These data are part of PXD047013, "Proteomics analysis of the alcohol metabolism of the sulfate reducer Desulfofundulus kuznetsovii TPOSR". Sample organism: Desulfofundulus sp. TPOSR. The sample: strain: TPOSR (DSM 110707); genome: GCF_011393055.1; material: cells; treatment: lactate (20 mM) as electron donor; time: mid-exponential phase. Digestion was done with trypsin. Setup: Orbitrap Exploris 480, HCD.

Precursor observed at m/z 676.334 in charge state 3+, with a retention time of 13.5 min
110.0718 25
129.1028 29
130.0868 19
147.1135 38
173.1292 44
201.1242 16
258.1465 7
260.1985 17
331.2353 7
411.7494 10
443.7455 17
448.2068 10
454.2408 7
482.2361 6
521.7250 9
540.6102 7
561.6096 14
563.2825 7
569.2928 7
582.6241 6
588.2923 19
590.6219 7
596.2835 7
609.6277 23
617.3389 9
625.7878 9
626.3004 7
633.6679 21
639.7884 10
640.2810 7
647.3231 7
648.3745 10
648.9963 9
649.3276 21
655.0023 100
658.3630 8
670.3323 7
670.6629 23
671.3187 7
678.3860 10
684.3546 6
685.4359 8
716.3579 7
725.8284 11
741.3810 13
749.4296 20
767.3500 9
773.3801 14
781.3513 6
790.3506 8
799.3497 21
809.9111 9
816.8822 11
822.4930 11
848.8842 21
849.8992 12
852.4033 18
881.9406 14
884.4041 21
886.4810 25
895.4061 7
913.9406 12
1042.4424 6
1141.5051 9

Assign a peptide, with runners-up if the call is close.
{"SLGSHNANNM[Oxidation]VHATM[Oxidation]VALK": "99%"}

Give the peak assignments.
110.0718 = imm H, 129.1028 = y1-18, 130.0868 = y1-17, 147.1135 = y1, 173.1292 = a2, 201.1242 = b2, 258.1465 = b3, 260.1985 = y2, 331.2353 = y3, 411.7494 = y8-64^2+, 443.7455 = y8^2+, 448.2068 = b9^2+, 454.2408 = a5, 482.2361 = b5, 521.7250 = b10^2+, 590.6219 = y16^3+, 596.2835 = b6, 609.6277 = y17^3+, 639.7884 = b12^2+, 647.3231 = y18^3+, 655.0023 = parent-64^3+, 670.3323 = parent-18^3+, 670.6629 = parent-17^3+, 678.3860 = y6, 716.3579 = y13^2+, 725.8284 = b14^2+, 741.3810 = y14-64^2+, 749.4296 = y7, 773.3801 = y14^2+, 790.3506 = b15-18^2+, 799.3497 = b15^2+, 848.8842 = b16^2+, 881.9406 = y17-64^2+, 884.4041 = b17^2+, 886.4810 = y8, 895.4061 = b9, 913.9406 = y17^2+, 1042.4424 = b10, 1141.5051 = b11